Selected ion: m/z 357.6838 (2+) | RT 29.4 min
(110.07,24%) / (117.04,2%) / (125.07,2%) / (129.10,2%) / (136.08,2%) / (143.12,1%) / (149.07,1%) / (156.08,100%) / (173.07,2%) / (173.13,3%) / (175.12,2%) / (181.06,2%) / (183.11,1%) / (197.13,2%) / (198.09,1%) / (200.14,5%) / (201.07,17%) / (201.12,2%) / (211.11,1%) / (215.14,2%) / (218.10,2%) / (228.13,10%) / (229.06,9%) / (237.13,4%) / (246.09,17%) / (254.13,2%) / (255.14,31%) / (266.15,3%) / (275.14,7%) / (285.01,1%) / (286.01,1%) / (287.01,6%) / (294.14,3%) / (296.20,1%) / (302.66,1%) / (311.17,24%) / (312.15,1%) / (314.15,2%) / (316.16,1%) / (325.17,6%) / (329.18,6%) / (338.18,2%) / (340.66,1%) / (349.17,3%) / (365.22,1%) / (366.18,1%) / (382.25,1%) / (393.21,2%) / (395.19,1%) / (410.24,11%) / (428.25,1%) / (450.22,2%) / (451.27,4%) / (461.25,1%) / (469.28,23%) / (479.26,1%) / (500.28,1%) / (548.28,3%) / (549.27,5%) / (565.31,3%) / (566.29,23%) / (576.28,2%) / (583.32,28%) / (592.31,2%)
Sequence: MNLTVH (90%)
Modified residues: none; Monoisotopic mass: 713.3530 Da; Precursor mass error: +0.0 ppm; Cleavages seen: 4 of 5; Precursor neutral mass: 713.353 Da
Peak identities: 110.07 imm. H | 156.08 y(1) | 173.13 internal TV-CO | 183.11 internal TV-H2O | 197.13 internal LT-H2O | 200.14 internal NL-CO | 201.12 internal TV | 215.14 internal LT | 218.10 a(2) | 228.13 internal NL | 229.06 b(2)-NH3 | 237.13 y(2)-H2O | 246.09 b(2) | 255.14 y(2) | 311.17 internal NLT-H2O | 329.18 internal NLT | 338.18 y(3)-H2O | 349.17 parent-NH3++ | 428.25 internal NLTV | 451.27 y(4)-H2O | 469.28 y(4) | 565.31 y(5)-H2O | 566.29 y(5)-NH3 | 583.32 y(5)

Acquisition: The sample comes from Homo sapiens. MS2 fragmentation method: HCD.